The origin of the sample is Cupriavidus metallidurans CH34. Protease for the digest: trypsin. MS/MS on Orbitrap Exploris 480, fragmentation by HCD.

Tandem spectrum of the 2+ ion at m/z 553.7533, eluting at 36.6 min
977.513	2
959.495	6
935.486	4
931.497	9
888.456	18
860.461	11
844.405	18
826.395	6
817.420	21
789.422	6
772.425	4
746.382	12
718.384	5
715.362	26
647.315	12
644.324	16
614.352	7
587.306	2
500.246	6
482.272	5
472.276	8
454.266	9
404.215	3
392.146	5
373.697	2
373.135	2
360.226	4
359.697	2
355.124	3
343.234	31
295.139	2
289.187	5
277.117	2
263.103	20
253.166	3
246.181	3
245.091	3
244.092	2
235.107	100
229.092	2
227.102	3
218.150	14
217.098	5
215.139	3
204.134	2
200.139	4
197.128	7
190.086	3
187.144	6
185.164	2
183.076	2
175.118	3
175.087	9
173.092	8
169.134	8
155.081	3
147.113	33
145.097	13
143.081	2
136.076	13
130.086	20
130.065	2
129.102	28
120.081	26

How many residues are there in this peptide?
A total of 10 residues.

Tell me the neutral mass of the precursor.
The expression (m/z − 1.00728) × 2 evaluates to 1105.492 Da.

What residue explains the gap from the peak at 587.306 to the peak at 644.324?
A difference of 57.018 is observed; it matches glycine (G), residue mass 57.021.

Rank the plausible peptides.
DFEAGDEPVK
How sure: high

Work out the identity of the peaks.
120.081 is Imm-F; 129.102 is y1-H2O; 130.086 is y1-NH3; 147.113 is y1; 169.134 is internal-PV-CO; 197.128 is internal-PV; 227.102 is internal-EP; 235.107 is a2; 244.092 is internal-AGD; 245.091 is b2-H2O; 246.181 is y2; 263.103 is b2; 277.117 is internal-FE; 343.234 is y3; 373.135 is internal-EAGD; 392.146 is b3; 454.266 is y4-H2O; 472.276 is y4; 587.306 is y5; 644.324 is y6; 715.362 is y7; 826.395 is y8-H2O; 844.405 is y8
Further peaks fit a co-eluting peptide: TAYGTPLAEGK (2+), giving 173.092 is b2; 204.134 is y2; 404.215 is y4; 614.352 is y6; 772.425 is y8; 935.486 is y9